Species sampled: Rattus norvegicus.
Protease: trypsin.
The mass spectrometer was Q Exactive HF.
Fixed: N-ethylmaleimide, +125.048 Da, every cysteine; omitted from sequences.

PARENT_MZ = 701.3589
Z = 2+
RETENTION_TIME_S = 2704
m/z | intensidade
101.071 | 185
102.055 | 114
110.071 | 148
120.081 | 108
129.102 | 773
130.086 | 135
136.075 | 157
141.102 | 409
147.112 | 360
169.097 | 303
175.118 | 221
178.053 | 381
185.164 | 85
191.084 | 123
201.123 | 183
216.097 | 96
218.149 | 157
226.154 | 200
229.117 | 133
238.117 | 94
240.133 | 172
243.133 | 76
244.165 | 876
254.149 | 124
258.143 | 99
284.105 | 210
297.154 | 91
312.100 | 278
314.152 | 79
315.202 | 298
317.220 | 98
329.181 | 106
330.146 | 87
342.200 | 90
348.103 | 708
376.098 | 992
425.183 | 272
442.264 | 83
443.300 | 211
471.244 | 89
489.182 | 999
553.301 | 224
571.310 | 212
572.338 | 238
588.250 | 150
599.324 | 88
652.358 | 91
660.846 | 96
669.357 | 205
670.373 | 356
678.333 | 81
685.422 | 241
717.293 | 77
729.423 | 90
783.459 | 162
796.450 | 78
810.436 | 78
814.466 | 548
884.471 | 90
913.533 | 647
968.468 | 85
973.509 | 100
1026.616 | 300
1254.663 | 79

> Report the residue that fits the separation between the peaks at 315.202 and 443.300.
The residue mass of lysine (K) is 128.095, which matches the gap of 128.098.

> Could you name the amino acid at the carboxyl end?
K, that is, lysine.

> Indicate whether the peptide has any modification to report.
Yes. To report: oxidation on M1.

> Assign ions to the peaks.
102.055 = immonium E; 129.102 = y1-H2O; 130.086 = y1-NH3; 141.102 = internal AP-CO; 147.112 = y1; 169.097 = internal AP; 201.123 = internal VE-CO; 226.154 = y2-H2O; 229.117 = internal VE; 240.133 = internal EK-H2O; 243.133 = internal EI; 244.165 = y2; 258.143 = internal EK; 312.100 = b2-CH4SO; 315.202 = y3; 329.181 = internal EKA; 342.200 = internal LVE; 348.103 = a2; 376.098 = b2; 425.183 = b3-CH4SO; 442.264 = internal IEKA; 443.300 = y4; 471.244 = internal VEIE; 489.182 = b3; 572.338 = y5; 588.250 = b4; 669.357 = parent-CH4SO(2+); 685.422 = y6; 717.293 = b5; 796.450 = y7-H2O; 814.466 = y7; 913.533 = y8; 1026.616 = y9; 1254.663 = y10

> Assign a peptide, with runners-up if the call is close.
M(ox)CLVEIEKAPK (confidence 99%)

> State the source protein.
NADH-ubiquinone oxidoreductase 75 kDa subunit, mitochondrial (Ndufs1, Q66HF1), residues 77 to 87.

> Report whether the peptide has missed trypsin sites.
missed=1; after K8.